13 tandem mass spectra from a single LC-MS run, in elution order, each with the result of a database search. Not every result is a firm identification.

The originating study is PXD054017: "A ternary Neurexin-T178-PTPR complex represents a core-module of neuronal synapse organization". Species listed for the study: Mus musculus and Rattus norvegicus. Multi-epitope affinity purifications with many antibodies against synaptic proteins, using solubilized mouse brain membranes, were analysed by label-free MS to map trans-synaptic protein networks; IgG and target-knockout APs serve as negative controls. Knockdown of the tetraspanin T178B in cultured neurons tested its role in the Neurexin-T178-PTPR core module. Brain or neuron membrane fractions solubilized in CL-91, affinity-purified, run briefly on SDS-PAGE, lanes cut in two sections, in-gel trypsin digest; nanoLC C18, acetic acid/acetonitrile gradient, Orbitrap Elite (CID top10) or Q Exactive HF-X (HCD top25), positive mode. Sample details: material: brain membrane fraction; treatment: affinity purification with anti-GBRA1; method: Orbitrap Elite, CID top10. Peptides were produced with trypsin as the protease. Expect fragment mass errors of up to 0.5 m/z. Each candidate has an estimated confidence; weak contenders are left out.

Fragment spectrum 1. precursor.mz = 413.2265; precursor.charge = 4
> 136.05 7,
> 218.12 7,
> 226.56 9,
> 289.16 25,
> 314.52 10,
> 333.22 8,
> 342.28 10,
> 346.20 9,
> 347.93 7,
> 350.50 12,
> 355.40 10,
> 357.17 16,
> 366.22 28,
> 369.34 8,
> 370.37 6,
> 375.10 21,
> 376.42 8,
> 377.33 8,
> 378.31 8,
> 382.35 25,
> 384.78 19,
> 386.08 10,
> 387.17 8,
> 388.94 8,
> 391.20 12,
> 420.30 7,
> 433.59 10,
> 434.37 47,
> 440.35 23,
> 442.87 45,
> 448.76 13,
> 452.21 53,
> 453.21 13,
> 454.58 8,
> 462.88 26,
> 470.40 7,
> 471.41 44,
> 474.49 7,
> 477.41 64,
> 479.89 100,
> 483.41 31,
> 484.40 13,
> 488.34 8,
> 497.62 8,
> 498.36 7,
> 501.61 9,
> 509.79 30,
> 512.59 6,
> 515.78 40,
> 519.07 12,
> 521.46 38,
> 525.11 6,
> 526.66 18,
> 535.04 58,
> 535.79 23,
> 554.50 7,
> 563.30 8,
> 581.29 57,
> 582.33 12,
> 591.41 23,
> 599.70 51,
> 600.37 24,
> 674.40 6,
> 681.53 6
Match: [+57.0215]-RC[+57.0215]VKVLAGQEYAAK
Estimated confidence: 0.55
Competing matches: RC[+57.0215]VK[+57.0215]VLAGQEYAAK (0.20)
Same sequence; the site is what is uncertain.
Peaks accounted for (best match): y13+++ at 479.89, b9++ at 535.04, y5 at 581.29, y4 at 452.21, b10++ at 599.70, b7++ at 442.87, b8++ at 471.41, y3 at 289.16, b2-NH3 or b9+++ at 357.17, y4 isotope at 453.21, y5 isotope at 582.33, y6++ at 355.40, a2 at 346.20, y5-H2O at 563.30, y2 at 218.12, imm(Y) at 136.05, b11++ at 681.53

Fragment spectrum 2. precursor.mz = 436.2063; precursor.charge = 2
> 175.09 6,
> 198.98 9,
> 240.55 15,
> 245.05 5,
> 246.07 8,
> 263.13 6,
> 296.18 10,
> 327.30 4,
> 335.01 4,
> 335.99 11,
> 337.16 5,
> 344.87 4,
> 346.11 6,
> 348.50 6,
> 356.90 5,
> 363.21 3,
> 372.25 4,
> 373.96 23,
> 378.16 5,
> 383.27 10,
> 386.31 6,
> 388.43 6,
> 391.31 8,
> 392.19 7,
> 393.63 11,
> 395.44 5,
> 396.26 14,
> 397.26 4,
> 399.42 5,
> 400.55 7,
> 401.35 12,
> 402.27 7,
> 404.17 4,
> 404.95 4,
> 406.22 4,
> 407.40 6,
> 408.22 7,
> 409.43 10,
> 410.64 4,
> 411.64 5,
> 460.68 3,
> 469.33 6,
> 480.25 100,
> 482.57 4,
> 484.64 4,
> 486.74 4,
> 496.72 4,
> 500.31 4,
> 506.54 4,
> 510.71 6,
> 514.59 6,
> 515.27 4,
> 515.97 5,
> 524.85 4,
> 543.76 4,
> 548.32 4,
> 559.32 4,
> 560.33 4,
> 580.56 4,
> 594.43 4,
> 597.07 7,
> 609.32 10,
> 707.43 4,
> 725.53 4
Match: [+27.9949]-FSEPHAR
Estimated confidence: 0.75
Competing matches: FS[+27.9949]EPHAR (0.10)
Same sequence; the site is what is uncertain.
Peaks accounted for (best match): y4 at 480.25, y4++ at 240.55, y3 at 383.27, y5-H2O++ at 296.18, y5 at 609.32, b2 at 263.13, y1 at 175.09

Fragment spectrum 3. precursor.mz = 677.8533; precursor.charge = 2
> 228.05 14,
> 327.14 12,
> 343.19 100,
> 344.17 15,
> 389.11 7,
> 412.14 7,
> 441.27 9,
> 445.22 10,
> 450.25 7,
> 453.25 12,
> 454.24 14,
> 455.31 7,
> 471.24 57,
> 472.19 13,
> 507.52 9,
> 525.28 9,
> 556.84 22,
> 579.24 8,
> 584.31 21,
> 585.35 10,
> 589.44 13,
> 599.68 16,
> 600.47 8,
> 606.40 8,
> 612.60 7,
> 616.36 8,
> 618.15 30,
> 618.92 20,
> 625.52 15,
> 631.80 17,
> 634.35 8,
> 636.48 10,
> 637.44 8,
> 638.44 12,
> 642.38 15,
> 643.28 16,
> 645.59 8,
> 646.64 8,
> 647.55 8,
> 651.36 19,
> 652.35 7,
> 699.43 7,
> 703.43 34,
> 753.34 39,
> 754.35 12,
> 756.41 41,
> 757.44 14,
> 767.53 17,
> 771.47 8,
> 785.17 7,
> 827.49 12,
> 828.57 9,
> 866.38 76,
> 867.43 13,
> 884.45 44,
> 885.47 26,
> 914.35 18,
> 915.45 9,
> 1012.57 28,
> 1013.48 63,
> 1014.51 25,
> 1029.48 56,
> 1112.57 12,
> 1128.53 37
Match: ELVE[+57.0215]QDIQPAR
Estimated confidence: 0.50
Competing matches: ELVEQD[+57.0215]IQPAR (0.25)
Same sequence; the site is what is uncertain.
Peaks accounted for (best match): y3 at 343.19, b7-H2O at 866.38, y8 at 1013.48, y4 at 471.24, b7 at 884.45, b6-H2O at 753.34, b8 at 1012.57, b7 isotope at 885.47, y8 isotope at 1014.51, y9++ at 556.84, y5 at 584.31, y2-H2O at 228.05, y4-NH3 at 454.24, y4 isotope at 472.19, y7 at 827.49, y4-H2O at 453.25, y9 at 1112.57, y5 isotope at 585.35, y8++ at 507.52, b6 at 771.47, y6 at 699.43

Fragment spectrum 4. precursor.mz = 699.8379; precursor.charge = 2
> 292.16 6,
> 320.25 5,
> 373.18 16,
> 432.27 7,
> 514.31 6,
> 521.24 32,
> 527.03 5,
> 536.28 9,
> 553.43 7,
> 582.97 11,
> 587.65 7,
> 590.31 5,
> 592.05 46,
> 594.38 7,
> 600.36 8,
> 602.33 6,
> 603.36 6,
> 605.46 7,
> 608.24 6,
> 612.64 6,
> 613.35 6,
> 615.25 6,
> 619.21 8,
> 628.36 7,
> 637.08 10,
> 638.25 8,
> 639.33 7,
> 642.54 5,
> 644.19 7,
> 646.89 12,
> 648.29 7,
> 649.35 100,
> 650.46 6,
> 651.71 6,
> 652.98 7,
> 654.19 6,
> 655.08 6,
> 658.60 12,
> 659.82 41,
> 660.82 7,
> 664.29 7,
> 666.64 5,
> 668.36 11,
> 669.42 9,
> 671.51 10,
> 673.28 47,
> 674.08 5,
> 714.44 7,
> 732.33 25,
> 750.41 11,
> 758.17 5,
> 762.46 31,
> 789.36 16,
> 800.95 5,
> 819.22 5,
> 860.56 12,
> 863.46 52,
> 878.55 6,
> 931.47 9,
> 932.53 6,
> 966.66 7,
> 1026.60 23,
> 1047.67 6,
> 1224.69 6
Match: TDK[+27.9949]YTLGAC[+57.0215]SVR
Estimated confidence: 0.80
Competing matches: [+27.9949]-TDKYTLGAC[+57.0215]SVR (0.10)
Same sequence; the site is what is uncertain.
Peaks accounted for (best match): y6 at 649.35, y8 at 863.46, y10++ at 592.05, y4 at 521.24, y7 at 762.46, b6-H2O at 732.33, y9 at 1026.60, b3 at 373.18, b7-H2O at 789.36, b8-H2O at 860.56, y10-H2O++ at 582.97, b6 at 750.41, b4 at 536.28, b5-H2O at 619.21, y8++ at 432.27, y6 isotope at 650.46, b8 at 878.55, b11 at 1224.69

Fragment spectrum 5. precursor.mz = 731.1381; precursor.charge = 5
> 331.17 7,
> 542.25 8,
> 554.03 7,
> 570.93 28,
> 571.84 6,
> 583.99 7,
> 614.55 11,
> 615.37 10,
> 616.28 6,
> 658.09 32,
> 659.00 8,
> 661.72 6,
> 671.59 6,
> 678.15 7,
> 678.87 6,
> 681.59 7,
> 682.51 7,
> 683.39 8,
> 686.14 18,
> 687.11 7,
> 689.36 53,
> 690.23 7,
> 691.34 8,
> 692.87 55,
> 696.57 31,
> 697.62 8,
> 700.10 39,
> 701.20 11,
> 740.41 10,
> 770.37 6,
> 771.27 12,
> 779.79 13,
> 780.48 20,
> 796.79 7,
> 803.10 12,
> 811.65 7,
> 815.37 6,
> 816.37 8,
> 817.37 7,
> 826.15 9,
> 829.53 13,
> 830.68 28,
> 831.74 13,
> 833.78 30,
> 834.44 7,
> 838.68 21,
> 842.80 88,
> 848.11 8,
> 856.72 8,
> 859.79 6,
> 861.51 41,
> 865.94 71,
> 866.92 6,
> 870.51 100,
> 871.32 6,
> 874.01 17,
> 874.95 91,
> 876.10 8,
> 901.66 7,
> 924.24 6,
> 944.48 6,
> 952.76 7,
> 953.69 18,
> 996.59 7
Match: GVQC[+57.0215]EEEEEEKKDSGVASTEDSSSSHITAAALAAK picked at isotope +1
Estimated confidence: 0.85
Monoisotopic mass: 3649.6537 Da
Stretches of unproven order: G1-A17, T19-D21, S24-H26, I27-K35
Peaks accounted for: y14++ at 658.09, y17++ at 830.68, y12++ at 570.93, y18++ at 874.01, b21+++ or y16++ at 779.79, y9 at 829.53, y13++ at 614.55, b18++ at 996.59, b7-NH3 at 815.37

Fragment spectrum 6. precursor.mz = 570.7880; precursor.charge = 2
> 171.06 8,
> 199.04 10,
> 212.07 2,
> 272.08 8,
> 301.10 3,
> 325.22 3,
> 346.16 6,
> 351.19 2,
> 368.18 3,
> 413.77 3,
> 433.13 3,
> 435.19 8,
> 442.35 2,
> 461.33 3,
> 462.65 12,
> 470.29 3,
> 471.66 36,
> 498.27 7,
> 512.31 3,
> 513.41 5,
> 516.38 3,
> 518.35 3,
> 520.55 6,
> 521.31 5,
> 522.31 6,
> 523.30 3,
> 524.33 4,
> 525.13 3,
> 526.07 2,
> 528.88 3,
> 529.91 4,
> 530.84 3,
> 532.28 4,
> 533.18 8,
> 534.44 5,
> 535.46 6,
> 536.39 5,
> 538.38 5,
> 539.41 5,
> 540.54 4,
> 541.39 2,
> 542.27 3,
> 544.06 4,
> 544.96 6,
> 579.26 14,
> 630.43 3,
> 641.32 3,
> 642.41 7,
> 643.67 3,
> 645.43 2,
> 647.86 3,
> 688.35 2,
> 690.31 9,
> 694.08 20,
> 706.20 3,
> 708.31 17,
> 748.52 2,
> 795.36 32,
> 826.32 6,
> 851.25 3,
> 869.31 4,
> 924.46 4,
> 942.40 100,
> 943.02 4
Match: VVFST[+27.9949]GSYPR
Estimated confidence: 0.85
Competing matches: VVFSTGS[+27.9949]YPR (0.05)
Same sequence; the site is what is uncertain.
Monoisotopic mass: 1139.5611 Da
Stretches of unproven order: P9-R10
Peaks accounted for (best match): y8 at 942.40, y8++ at 471.66, y7 at 795.36, y6 at 708.31, y5 at 579.26, y8-H2O++ at 462.65, b2 at 199.04, y6-H2O at 690.31, y2 at 272.08, y3 at 435.19, a2 at 171.06, y4 at 522.31, b3 at 346.16, y8-H2O at 924.46, b8 at 869.31, b4 at 433.13, b7-H2O at 688.35

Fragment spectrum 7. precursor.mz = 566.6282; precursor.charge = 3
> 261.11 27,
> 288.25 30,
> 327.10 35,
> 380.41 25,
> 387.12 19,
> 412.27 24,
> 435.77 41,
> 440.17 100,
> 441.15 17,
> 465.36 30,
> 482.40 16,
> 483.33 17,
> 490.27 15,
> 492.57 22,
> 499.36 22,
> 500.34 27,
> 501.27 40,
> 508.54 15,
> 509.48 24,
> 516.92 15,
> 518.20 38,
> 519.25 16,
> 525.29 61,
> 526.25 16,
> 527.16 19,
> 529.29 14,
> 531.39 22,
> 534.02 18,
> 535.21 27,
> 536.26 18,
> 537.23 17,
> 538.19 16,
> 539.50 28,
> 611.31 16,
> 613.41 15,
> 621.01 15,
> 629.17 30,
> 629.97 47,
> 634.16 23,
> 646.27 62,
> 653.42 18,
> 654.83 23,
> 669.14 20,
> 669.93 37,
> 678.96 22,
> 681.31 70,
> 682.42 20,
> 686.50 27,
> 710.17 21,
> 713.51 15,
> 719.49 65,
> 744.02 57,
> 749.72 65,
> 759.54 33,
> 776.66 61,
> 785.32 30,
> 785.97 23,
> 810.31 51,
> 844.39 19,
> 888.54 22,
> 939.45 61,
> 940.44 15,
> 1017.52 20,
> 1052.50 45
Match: QT[-18.0106]DLLQEELKQENK
Estimated confidence: 0.80
Competing matches: QTD[-18.0106]LLQEELKQENK (0.10)
Same sequence; the site is what is uncertain.
Peaks accounted for (best match): b4 at 440.17, b6 at 681.31, b12++ at 719.49, y5 at 646.27, b13++ at 776.66, b8 at 939.45, y12++ at 744.02, b7 at 810.31, y10++ at 629.97, b9 at 1052.50, y4 at 518.20, b3 at 327.10, y6 at 759.54, y13++ at 785.32, y2 at 261.11, y11++ at 686.50, b5-H2O at 535.21, y6++ at 380.41, y8++ at 509.48, b11++ at 654.83, y7 at 888.54, b6 isotope at 682.42, y8 at 1017.52, b4 isotope at 441.15, y4 isotope at 519.25, b8 isotope at 940.44

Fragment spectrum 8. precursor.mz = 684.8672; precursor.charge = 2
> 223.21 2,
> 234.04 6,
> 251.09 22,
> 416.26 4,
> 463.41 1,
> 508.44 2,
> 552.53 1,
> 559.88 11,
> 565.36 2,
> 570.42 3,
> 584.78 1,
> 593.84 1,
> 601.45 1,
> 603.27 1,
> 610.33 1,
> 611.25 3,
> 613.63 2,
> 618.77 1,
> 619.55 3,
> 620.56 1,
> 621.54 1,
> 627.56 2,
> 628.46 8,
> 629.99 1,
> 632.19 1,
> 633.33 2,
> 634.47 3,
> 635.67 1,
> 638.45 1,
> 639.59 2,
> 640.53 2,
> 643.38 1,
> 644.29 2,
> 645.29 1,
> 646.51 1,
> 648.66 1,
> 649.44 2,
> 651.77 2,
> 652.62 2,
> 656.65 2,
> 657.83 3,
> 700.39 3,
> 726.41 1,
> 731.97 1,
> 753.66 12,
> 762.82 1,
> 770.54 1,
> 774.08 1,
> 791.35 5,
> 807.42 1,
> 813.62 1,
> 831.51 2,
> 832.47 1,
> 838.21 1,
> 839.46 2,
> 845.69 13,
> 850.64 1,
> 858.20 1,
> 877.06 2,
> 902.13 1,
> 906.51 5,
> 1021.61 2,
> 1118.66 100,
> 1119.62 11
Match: LHPDGT[+27.9949]VLYGLR
Estimated confidence: 0.80
Peaks accounted for: y10 at 1118.66, b2 at 251.09, y10 isotope at 1119.62, y10++ at 559.88, y11++ at 628.46, y8 at 906.51, y7-H2O++ at 416.26, y11-H2O++ at 619.55, y9 at 1021.61, y4 at 508.44

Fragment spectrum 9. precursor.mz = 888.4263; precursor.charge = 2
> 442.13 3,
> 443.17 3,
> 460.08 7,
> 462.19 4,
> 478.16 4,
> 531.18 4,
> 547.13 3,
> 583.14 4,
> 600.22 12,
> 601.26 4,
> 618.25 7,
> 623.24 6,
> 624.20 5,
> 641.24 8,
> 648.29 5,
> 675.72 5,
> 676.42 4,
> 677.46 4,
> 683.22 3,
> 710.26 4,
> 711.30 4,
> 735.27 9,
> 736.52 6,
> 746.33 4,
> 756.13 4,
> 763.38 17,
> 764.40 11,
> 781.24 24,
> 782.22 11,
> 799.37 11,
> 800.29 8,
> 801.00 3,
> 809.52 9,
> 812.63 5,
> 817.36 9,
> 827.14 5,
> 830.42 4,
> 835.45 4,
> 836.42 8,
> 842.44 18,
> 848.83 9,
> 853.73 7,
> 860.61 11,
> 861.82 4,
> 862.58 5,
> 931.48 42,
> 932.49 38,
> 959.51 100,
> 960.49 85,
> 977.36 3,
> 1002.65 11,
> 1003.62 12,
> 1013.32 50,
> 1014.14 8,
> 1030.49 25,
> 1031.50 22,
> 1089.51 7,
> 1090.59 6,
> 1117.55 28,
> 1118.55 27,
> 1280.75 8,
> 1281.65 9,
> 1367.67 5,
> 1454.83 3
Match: SAYSSYSAPVS[+27.9949]SSLSVR
Estimated confidence: 0.30
Competing matches: SAYSSYSAPVSS[+27.9949]SLSVR (0.20); SAYSSYSAPVSSS[+27.9949]LSVR (0.20); SAYSSYSAPVSSSLS[+27.9949]VR (0.20)
Same sequence; the site is what is uncertain.
Peaks accounted for (best match): y9 at 959.51, b10 at 1013.32, y11 at 1117.55, y10 at 1030.49, y7 at 763.38, y7 isotope at 764.40, b8-H2O at 799.37, y15++ at 809.52, b8 at 817.36, b6-H2O at 641.24, b10 isotope at 1014.14, y12 at 1280.75, y8 at 862.58, y6 at 648.29, y13 at 1367.67, b5-H2O at 478.16, y14 at 1454.83

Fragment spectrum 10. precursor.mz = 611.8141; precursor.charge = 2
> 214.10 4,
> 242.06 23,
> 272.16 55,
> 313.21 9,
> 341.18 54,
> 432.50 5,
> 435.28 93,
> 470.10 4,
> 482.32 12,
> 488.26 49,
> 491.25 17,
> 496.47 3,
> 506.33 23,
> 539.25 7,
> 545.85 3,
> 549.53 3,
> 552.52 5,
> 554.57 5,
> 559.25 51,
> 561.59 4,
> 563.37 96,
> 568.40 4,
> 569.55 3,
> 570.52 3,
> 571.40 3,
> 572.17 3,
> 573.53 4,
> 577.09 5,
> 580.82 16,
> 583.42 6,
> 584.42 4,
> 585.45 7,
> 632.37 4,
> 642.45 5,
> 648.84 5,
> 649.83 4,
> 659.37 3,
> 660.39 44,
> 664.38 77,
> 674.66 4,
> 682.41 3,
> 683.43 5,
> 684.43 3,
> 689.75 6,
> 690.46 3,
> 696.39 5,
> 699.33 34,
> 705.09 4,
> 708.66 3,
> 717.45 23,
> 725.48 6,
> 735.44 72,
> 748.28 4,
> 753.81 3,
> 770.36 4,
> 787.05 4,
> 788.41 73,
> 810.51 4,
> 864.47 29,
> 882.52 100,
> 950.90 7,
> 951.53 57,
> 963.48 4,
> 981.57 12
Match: [+27.9949]-NVVFATGAYPR
Estimated confidence: 0.90
Monoisotopic mass: 1221.6142 Da
Stretches of unproven order: N1-V2, P10-R11
Peaks accounted for: y8 at 882.52, y5 at 563.37, y3 at 435.28, y6 at 664.38, b8 at 788.41, y7 at 735.44, b9 at 951.53, y2 at 272.16, b3 at 341.18, b5 at 559.25, b4 at 488.26, b6 at 660.39, y8-H2O at 864.47, b2 at 242.06, b7 at 717.45, y4 at 506.33, y9++ at 491.25, y9-H2O++ at 482.32, y9 at 981.57, a3 at 313.21, b6-H2O at 642.45, a2 at 214.10, b8-H2O at 770.36, a6 at 632.37, y9-H2O at 963.48

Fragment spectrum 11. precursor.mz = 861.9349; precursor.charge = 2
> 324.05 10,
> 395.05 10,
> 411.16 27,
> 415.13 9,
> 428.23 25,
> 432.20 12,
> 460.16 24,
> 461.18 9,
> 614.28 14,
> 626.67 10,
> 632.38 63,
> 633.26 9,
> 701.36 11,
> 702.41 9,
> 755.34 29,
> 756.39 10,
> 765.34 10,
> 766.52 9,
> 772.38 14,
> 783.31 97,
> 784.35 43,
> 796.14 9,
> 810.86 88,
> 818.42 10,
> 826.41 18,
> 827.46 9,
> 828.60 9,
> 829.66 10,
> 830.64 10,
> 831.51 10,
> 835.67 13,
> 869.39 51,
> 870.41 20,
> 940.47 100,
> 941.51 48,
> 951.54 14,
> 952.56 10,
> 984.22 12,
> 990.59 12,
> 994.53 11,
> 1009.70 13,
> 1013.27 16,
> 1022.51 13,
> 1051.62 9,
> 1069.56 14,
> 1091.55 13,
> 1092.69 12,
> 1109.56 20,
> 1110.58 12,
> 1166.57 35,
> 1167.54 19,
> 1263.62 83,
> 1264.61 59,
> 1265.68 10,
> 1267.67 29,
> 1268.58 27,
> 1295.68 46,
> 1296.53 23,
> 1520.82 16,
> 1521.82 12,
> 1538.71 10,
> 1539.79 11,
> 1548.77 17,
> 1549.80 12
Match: [+27.9949]-RFQPPEAPASWPGVR
Estimated confidence: 0.90
Monoisotopic mass: 1721.8638 Da
Stretches of unproven order: F2-Q3, P12-V14
Peaks accounted for: y9 at 940.47, b6 at 783.31, y12 at 1263.62, y12++ at 632.38, y12 isotope at 1264.61, y8 at 869.39, y9 isotope at 941.51, b11 at 1295.68, b6 isotope at 784.35, y11 at 1166.57, a6 or y7-NH3 at 755.34, y4 at 428.23, b3 at 460.16, b11 isotope at 1296.53, b10 at 1109.56, y8 isotope at 870.41, y11 isotope at 1167.54, a7 at 826.41, b14 at 1548.77, b8 at 951.54, y5 at 614.28, y7 at 772.38, y10 at 1069.56, b10-H2O at 1091.55, b9 at 1022.51, b10 isotope at 1110.58, a3 at 432.20, b14 isotope at 1549.80, y14 isotope at 1539.79, y6 at 701.36, b6-H2O at 765.34, y14 at 1538.71, b8 isotope at 952.56, b3 isotope at 461.18

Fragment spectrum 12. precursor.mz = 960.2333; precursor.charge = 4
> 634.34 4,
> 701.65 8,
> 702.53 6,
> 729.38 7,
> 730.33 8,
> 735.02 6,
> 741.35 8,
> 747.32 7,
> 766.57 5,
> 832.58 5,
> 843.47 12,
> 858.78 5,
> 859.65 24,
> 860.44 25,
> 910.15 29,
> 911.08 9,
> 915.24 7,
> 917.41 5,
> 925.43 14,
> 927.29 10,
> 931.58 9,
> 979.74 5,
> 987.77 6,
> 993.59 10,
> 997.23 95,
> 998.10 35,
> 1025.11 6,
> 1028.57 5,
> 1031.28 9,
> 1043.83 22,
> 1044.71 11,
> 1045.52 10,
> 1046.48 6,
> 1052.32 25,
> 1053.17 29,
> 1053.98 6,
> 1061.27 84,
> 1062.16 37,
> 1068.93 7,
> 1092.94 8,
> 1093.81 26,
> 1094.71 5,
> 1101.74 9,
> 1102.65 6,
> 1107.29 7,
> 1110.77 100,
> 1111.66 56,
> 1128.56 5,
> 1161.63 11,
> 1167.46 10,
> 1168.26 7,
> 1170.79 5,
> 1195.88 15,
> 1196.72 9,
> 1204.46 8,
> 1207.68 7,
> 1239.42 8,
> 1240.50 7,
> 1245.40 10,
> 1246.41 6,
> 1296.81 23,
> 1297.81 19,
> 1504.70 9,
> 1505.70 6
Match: LNQYDLLGQTVDSGIVQ[+0.9840]SSTGEYVVMTTHFHLKR
Estimated confidence: 0.60
Competing matches: LNQYDLLGQ[+0.9840]TVDSGIVQSSTGEYVVMTTHFHLKR (0.15); LNQYDLLGQTVDSGIVQSSTGEYVVMTTHFHLKR picked at isotope +1 (0.10)
Peaks accounted for (best match): y19++ at 1110.77, y17++ at 997.23, b20++ at 1061.27, y15++ at 910.15, b7 at 860.44, b7-NH3 at 843.47, y31+++ at 1161.63, y27+++ at 993.59, y20++ at 1167.46, y28+++ at 1031.28, b14 at 1504.70, y22++ at 1239.42, b6-NH3 at 730.33, b6 at 747.32, b6-H2O at 729.38, b14 isotope at 1505.70, y9 at 1170.79, b8 at 917.41, b10-H2O at 1128.56, y12++ at 766.57, b9-NH3 at 1028.57, b5 at 634.34

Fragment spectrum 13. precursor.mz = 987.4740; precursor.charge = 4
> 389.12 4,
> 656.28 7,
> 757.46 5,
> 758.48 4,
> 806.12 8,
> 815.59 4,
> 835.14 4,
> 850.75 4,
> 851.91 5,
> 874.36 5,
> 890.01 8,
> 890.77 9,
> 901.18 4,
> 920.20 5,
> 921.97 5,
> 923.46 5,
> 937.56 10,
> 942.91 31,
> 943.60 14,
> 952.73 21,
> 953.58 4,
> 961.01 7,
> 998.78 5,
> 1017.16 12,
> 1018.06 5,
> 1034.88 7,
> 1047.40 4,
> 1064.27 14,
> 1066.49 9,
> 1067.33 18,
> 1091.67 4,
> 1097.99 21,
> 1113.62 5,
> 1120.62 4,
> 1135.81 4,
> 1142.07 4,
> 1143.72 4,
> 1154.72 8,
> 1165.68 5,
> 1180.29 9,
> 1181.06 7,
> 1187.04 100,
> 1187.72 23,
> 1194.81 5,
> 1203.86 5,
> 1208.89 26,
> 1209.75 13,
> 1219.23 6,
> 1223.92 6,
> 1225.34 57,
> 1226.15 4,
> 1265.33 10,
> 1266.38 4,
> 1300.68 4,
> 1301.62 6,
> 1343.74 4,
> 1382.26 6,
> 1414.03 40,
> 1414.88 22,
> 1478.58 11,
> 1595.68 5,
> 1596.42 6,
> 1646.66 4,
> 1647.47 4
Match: IC[+57.0215]DPGLTSFEPEALGN[+0.9840]LVEGM[+15.9949]DFHRFYFENLLAK
Estimated confidence: 0.40
Competing matches: IC[+57.0215]DPGLTSFEPEALGNLVEGM[+15.9949]DFHRFYFEN[+0.9840]LLAK (0.40)
Same sequence; the site is what is uncertain.
Peaks accounted for (best match): y31+++ at 1187.04, y32+++ at 1225.34, y24++ at 1414.03, y20++ at 1208.89, y15++ at 952.73, y28+++ at 1097.99, y24+++ or y15-H2O++ at 943.60, y27+++ at 1064.27, y16++ at 1017.16, y25++ at 1478.58, y21++ at 1265.33, y24-H2O+++ or y24-NH3+++ at 937.56, y17++ at 1066.49, y19++ at 1180.29, b6 at 656.28, b7 at 757.46, y27++ at 1595.68, y10 at 1300.68, b3 at 389.12, b10 at 1120.62